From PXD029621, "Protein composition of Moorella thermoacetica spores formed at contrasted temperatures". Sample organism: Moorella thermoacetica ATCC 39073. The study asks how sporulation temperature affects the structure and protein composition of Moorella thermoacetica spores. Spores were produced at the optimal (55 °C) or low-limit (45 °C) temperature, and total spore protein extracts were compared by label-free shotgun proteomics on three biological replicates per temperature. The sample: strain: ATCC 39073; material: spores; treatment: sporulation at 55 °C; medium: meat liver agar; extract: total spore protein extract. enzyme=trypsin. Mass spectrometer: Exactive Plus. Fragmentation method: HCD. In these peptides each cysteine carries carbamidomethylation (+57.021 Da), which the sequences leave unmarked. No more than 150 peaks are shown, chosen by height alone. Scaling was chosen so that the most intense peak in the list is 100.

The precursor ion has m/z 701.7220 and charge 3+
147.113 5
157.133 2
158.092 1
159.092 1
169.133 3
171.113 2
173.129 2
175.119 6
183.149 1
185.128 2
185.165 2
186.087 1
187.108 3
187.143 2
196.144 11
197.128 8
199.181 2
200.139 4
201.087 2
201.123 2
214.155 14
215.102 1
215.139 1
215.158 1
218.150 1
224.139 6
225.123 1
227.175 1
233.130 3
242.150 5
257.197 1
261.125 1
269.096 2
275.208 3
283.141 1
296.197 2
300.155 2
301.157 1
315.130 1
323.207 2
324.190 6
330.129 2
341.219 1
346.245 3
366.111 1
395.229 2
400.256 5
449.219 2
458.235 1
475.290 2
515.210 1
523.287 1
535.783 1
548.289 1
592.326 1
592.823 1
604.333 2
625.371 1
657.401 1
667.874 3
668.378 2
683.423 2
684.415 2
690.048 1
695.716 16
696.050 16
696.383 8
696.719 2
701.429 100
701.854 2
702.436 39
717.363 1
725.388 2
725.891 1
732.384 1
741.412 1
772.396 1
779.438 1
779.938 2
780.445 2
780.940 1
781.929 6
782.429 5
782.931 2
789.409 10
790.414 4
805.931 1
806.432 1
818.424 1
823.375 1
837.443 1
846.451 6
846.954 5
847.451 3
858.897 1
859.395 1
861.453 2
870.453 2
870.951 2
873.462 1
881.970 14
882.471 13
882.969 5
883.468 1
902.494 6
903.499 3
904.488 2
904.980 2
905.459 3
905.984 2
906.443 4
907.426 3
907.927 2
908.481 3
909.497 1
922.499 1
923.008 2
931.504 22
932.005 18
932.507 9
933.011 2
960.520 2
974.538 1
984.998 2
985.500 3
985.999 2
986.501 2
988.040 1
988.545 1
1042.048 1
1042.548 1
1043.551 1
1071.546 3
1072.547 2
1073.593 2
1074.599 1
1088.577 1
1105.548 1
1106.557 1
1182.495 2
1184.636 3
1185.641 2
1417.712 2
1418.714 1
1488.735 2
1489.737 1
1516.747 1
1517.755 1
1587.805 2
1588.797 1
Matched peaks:
  147.11 y1
  275.21 y2
  346.25 y3
  475.29 y4
  604.33 y5
  732.38 y6
  789.41 y7
  902.49 y8
  667.87 y11^2
  725.39 y12^2
  781.93 y13^2
  846.45 y14^2
  881.97 y15^2
  931.50 y16^2
  988.04 y17^2
  242.15 b2
  341.22 b3
  1088.58 b9
  257.20 y2-H2O
  837.44 y14-H2O^2
  873.46 y15-NH3^2
  922.50 y16-H2O^2
  224.14 b2-H2O
  225.12 b2-NH3
  323.21 b3-H2O
  324.19 b3-NH3
  395.23 b4-NH3
  523.29 b5-H2O
  908.48 b8-NH3
  1071.55 b9-NH3
  535.78 b9-H2O^2
  1184.64 b10-NH3
  592.33 b10-H2O^2
  741.41 b13-H2O^2
  805.93 b14-H2O^2
  870.45 b15-H2O^2
  214.16 a2
  695.72 parent-H2O^3
  158.09 int. GQ-CO
  171.11 int. VA
  186.09 int. GQ
  199.18 int. II-CO
  200.14 int. AK
  201.09 int. AE
  227.18 int. II
  300.16 int. VAE
  315.13 int. GQE
  330.13 int. EEA
  215.16 a2 iso1
  301.16 int. VAE iso1
  592.82 b10-H2O^2 iso1
  668.38 y11^2 iso1
  696.05 parent-H2O^3 iso1
  696.38 parent-H2O^3 iso2
  696.72 parent-H2O^3 iso3
  725.89 y12^2 iso1
  782.43 y13^2 iso1
  782.93 y13^2 iso2
  790.41 y7 iso1
  806.43 b14-H2O^2 iso1
  846.95 y14^2 iso1
  847.45 y14^2 iso2
  870.95 b15-H2O^2 iso1
  882.47 y15^2 iso1
  882.97 y15^2 iso2
  883.47 y15^2 iso3
  903.50 y8 iso1
  923.01 y16-H2O^2 iso1
  932.01 y16^2 iso1
  932.51 y16^2 iso2
  933.01 y16^2 iso3
  988.55 y17^2 iso1
  1072.55 b9-NH3 iso1
  1185.64 b10-NH3 iso1
Assignment: QIVAELDRYIIGQEEAKK (confident)
Modified residues: none; Calculated mass: 2102.1372 Da; Mass error: +3.3 ppm; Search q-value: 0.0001; Neutral mass: 2102.144 Da; Order taken from the database: R8-Y9